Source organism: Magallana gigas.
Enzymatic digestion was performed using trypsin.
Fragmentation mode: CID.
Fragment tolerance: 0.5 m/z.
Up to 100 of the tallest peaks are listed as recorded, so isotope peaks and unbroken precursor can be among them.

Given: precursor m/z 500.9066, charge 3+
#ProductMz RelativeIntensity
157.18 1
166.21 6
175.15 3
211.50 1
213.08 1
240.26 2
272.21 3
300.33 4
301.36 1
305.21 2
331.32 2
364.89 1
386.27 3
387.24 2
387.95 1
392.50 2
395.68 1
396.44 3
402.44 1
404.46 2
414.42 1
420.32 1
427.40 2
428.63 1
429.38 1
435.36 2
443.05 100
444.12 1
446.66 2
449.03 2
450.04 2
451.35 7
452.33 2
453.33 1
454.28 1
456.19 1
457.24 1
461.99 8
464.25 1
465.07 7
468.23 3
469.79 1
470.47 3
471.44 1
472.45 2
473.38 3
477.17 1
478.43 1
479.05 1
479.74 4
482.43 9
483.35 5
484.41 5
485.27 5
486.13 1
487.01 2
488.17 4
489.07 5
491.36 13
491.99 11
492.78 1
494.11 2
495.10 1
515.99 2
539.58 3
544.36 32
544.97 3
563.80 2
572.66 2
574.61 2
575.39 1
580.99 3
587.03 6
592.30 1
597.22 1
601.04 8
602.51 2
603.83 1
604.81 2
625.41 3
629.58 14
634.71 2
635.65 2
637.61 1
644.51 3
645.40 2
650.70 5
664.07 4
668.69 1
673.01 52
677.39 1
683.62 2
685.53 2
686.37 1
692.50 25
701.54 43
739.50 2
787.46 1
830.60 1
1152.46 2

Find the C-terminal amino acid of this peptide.
Arginine [R].

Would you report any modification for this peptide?
None.

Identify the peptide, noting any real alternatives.
  VGSGLGEYEYDRR | 99%

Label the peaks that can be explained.
* 166.21 = y2²⁺
* 175.15 = y1
* 386.27 = a5
* 449.03 = y11³⁺
* 451.35 = y6²⁺
* 461.99 = y12-H2O³⁺
* 544.36 = y8²⁺
* 601.04 = y9²⁺
* 629.58 = y10²⁺
* 673.01 = y11²⁺
* 692.50 = y12-H2O²⁺
* 701.54 = y12²⁺
* 1152.46 = b11-H2O

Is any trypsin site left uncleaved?
1 altogether: after R12.

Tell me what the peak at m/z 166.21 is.
The ion y2²⁺ accounts for m/z 166.21: the last 2 residues (RR), charge 2+.

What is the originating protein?
Ferritin (ferritin, Q2PDG9), residues 156 to 168 (other genes whose proteins hold it: 6).